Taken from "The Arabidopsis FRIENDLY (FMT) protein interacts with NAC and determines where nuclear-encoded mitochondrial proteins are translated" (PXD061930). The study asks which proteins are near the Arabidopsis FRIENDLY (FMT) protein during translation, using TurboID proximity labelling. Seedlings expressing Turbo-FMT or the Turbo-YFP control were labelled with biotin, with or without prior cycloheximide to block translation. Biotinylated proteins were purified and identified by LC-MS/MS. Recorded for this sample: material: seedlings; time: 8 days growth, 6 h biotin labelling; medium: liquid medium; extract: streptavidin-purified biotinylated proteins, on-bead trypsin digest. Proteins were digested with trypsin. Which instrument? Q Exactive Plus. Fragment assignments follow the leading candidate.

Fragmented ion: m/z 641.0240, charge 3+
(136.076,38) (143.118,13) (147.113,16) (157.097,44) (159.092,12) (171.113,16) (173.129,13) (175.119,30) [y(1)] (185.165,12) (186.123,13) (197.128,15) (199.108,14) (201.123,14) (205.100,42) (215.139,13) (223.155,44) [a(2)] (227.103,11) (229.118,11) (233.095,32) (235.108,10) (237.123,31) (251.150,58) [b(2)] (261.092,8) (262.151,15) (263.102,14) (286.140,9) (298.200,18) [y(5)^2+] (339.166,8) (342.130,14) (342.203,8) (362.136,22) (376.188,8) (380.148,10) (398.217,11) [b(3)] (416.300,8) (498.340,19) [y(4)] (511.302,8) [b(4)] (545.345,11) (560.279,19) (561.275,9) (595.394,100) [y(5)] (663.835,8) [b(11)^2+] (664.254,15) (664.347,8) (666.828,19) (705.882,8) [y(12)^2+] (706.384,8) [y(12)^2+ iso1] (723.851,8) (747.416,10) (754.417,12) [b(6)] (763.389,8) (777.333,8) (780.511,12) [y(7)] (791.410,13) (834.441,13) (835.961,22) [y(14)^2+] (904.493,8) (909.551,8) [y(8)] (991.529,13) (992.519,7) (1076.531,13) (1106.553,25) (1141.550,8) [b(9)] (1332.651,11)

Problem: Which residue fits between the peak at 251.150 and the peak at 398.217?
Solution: A residue mass of 147.068, that of phenylalanine (F), matches the observed gap of 147.067.

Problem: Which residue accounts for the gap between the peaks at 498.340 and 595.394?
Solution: Subtraction gives 97.054, which matches the residue mass of proline (P) (97.053).

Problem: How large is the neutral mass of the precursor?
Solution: Evaluating 3 × (m/z − 1.00728) gives 1920.050 Da.

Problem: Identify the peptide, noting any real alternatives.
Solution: {"HLFLKDEEEGKPPLLR": "near certain"}